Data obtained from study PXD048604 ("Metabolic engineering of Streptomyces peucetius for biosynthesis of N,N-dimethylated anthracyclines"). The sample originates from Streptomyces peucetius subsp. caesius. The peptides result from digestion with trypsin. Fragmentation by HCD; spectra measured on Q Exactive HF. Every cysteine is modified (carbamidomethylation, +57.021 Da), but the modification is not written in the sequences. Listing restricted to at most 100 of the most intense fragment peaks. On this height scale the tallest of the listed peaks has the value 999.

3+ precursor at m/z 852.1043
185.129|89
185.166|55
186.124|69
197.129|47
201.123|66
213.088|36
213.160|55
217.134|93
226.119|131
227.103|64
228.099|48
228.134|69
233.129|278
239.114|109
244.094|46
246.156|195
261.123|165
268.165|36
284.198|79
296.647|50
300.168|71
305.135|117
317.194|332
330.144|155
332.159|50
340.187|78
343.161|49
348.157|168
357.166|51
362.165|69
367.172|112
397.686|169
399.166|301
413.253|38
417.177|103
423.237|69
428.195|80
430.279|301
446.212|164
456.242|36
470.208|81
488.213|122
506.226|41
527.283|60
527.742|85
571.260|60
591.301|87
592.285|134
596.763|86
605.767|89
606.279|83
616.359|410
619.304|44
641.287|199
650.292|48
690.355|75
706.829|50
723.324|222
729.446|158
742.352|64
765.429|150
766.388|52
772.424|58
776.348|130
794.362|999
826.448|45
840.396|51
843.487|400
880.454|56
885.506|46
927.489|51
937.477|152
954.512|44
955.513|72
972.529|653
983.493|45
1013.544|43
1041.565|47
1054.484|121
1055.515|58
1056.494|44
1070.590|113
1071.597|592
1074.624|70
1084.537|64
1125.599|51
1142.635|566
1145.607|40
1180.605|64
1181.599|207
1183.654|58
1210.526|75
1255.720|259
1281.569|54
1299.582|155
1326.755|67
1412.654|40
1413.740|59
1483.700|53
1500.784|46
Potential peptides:
#1 HTQPQMAPYSSALAVENLWLAAR (0.99)
Modified residues: none | Calculated mass: 2553.2798 Da | Protein: Nicotinate-nucleotide--dimethylbenzimidazole phosphoribosyltransferase (cobT, A0ABY6I4E2) | Position in protein: 841-863 | Protein's organism: Streptomyces peucetius
Ions assigned: y2 = 246.16 | y3 = 317.19 | y4 = 430.28 | y5 = 616.36 | y6 = 729.45 | y7 = 843.49 | y8 = 972.53 | y9 = 1071.60 | y10 = 1142.64 | y11 = 1255.72 | y12 = 1326.76 | b2 = 239.11 | b3 = 367.17 | b5 = 592.29 | b5 2+ = 296.65 | b6 = 723.32 | b6 2+ = 362.17 | b7 = 794.36 | b7 2+ = 397.69 | b8 2+ = 446.21 | b9 = 1054.48 | b9 2+ = 527.74 | b10 2+ = 571.26 | b12 = 1299.58 | b12 2+ = 650.29 | b13 = 1412.65 | b13 2+ = 706.83 | b14 = 1483.70 | b14 2+ = 742.35 | y3-NH3 = 300.17 | y4-NH3 = 413.25 | y8-H2O = 954.51 | y8-NH3 = 955.51 | y10-NH3 = 1125.60 | b7-H2O = 776.35 | b11-H2O = 1210.53 | b11-H2O 2+ = 605.77 | b12-H2O = 1281.57 | b12-H2O 2+ = 641.29 | b22-H2O 2+ = 1181.60 | AL internal = 185.13 | QP internal = 226.12 | NL internal = 228.13 | PY-CO internal = 233.13 | EN internal = 244.09 | PY internal = 261.12 | LAV internal = 284.20 | PYS-H2O internal = 330.14 | APY internal = 332.16 | VEN internal = 343.16 | PYS internal = 348.16 | PQMA internal = 428.20 | PYSSA internal = 506.23